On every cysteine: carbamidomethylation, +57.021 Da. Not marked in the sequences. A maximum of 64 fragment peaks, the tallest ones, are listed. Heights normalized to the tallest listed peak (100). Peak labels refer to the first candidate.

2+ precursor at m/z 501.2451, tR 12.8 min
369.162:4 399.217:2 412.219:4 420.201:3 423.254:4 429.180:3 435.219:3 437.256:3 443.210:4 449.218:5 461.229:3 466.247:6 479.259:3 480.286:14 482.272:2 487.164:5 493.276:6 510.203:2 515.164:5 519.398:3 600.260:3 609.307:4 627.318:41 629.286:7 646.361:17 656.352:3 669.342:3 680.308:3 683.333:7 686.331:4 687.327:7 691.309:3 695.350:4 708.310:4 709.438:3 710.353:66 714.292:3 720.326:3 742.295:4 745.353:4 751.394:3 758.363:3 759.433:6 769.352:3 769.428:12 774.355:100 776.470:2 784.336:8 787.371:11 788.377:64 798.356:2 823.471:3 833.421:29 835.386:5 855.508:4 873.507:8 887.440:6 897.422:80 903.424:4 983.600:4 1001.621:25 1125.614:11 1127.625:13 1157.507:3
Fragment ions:
y3 +YLK: 423.25
y4 +G: 480.29
y5 +M(+15.99): 627.32
y6 +M(+15.99): 774.36
y7 +I: 887.44
b6: 742.30
y6-CH4SO: 710.35
int(M(+15.99)M(+15.99)GY): 515.16
Best hit: NIM(+15.99)M(+15.99)GYLK
Reliability: 99%
Modified residues: oxidation on M3 and oxidation on M4
Molecular formula: C43H72N10O13S2
Calculated mass: 1000.4722 Da
Precursor mass error: +3.5 ppm
Matched intensity: 35%
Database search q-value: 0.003
Measured neutral mass: 1000.476 Da

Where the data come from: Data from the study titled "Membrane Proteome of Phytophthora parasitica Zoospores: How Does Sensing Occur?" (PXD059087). The biological source of the sample is Phytophthora nicotianae. Enzymatic digestion was performed using trypsin. Recorded on timsTOF Pro.